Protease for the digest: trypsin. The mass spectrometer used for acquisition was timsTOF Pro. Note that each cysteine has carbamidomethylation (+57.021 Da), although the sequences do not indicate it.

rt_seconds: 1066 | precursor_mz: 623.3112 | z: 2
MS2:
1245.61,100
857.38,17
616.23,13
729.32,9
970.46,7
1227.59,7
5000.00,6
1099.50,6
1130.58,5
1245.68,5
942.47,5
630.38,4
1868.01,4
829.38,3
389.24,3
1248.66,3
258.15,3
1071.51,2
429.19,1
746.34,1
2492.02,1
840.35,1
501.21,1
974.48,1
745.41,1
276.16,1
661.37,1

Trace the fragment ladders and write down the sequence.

For precursor m/z 623.3112 and charge 2+: neutral mass 1244.608 Da.

y-ion series, C-terminus onward, starting at 19.018 (water plus a proton):
y2 276.16: +257.14 = a gap, perhaps E + K, or R + T
y3 389.24: +113.08 = L/I
y5 630.38: +241.14 = a gap, perhaps L/I + Q
y6 745.41: +115.03 = D
y8 974.48: +229.07 = a gap, perhaps D + N
y9 1130.58: +156.10 = R
From the final y ion to the whole peptide (MH+): 115.04 = D

b ladder, starting at 1.007 for a proton, read from the N-terminus:
b 501.21: +500.20 = a gap, not read here
b 616.23: +115.02 = D
b 729.32: +113.09 = L/I
b 857.38: +128.06 = Q
b 970.46: +113.08 = L/I
b 1099.50: +129.04 = E
From the end of the b ladder to the whole peptide (MH+, less water): 128.10 = K

From these steps alone: DR(229.07 Da)DLQLEK. L is written for L/I.

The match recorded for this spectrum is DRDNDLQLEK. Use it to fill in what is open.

- DN: calculated 229.070, observed 229.07
Its calculated mass is 1244.600 Da, and the precursor gives 1244.608.

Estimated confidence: 99%
Fragment ions:
276.16 y2
389.24 y3
630.38 y5
745.41 y6
974.48 y8
1130.58 y9
501.21 b4
616.23 b5
729.32 b6
857.38 b7
429.19 b7(2+)
970.46 b8
1099.50 b9
258.15 y2-18
840.35 b7-17
829.38 a7
942.47 a8
1071.51 a9
1245.61 precursor